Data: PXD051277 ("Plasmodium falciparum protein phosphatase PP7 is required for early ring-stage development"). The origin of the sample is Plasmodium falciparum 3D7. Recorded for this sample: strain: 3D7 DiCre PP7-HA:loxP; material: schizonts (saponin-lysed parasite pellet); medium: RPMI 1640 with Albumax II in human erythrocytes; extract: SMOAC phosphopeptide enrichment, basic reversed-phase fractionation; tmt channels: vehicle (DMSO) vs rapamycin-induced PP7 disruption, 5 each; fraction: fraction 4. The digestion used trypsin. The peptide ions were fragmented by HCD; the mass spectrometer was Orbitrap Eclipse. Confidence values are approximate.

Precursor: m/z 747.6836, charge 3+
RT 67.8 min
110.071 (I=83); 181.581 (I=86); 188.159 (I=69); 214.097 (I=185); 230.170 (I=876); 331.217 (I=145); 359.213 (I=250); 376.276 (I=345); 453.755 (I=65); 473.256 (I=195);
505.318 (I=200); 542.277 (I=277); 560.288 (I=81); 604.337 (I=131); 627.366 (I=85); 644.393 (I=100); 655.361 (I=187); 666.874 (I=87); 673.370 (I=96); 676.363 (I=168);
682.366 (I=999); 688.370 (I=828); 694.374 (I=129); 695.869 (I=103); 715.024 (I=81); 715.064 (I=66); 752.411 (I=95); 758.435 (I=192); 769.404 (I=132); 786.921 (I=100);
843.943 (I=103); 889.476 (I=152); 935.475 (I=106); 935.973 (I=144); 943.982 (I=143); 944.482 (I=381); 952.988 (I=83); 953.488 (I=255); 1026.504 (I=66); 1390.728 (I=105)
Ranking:
* [TMT6plex]-ENS[Phospho]INS[Phospho]STLMNREK[TMT6plex]	fair, 75%
* [TMT6plex]-ENS[Phospho]INSS[Phospho]TLMNREK[TMT6plex]	speculative, 10%
* [TMT6plex]-ENS[Phospho]INSST[Phospho]LMNREK[TMT6plex]	speculative, 5%
Interpreted peaks (best match):
mz,ion
376.28,y(1) +K[TMT6plex]
505.32,y(2) +E
331.22,y(3)++ +R
453.76,y(5)++ +MN
604.34,y(8)++ +STL
359.21,b(1) +[TMT6plex]-E
473.26,b(2) +N
644.39,y(3)-NH3
758.44,y(4)-NH3
889.48,y(5)-NH3
1390.73,y(10)-H3PO4
695.87,y(10)-H3PO4++
752.41,y(11)-H3PO4++
542.28,b(3)-H3PO4
655.36,b(4)-H3PO4
769.40,b(5)-H3PO4
715.02,parent-H3PO4+++
230.17,whole tag